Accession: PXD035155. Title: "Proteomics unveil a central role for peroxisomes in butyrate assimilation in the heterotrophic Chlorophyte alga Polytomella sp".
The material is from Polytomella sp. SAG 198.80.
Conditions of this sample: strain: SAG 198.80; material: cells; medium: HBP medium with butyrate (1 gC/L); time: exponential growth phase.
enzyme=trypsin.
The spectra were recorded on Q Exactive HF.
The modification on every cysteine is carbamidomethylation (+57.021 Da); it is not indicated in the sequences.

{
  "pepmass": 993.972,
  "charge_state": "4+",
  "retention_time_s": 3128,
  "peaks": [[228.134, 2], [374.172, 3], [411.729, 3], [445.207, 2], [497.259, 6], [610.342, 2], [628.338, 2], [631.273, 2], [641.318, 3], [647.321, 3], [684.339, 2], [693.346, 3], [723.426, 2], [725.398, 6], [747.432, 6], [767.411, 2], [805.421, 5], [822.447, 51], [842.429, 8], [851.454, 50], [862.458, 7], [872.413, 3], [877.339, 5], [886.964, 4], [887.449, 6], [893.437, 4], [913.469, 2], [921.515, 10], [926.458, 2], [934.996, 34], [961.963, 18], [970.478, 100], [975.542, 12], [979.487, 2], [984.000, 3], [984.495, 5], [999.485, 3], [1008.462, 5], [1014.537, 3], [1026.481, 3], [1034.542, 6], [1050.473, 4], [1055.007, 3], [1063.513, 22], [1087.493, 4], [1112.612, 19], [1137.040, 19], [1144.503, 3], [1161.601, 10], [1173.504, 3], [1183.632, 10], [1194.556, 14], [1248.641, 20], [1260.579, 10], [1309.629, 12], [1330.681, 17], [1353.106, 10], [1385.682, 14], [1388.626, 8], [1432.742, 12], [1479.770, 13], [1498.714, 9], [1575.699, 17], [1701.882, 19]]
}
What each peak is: 970.478 is y17++, 1063.513 is y19++, 1248.641 is y10+, 1137.040 is y20++, 961.963 is y17-NH3++, 1194.556 is y21++, 1385.682 is y11+, 921.515 is b10+, 1353.106 is y24++, 1161.601 is y9+, 1388.626 is y25++, 497.259 is y4+, 893.437 is y15++, 1050.473 is y28+++, 647.321 is y17+++, 1055.007 is y19-NH3++, 1026.481 is y18-NH3++, 693.346 is y11++, 1014.537 is y8+, 374.172 is internal PFE, 610.342 is y5+, 723.426 is y6+, 445.207 is internal PFEA, 228.134 is b3+, 631.273 is internal PFEAGE, 684.339 is y11-H2O++
Top hit: GVAIDGTPLPFEAGEMDFGEPGTNGQHSFYQLIHQGR
Reliability: good
PTMs: none
Theoretical neutral mass: 3971.8537 Da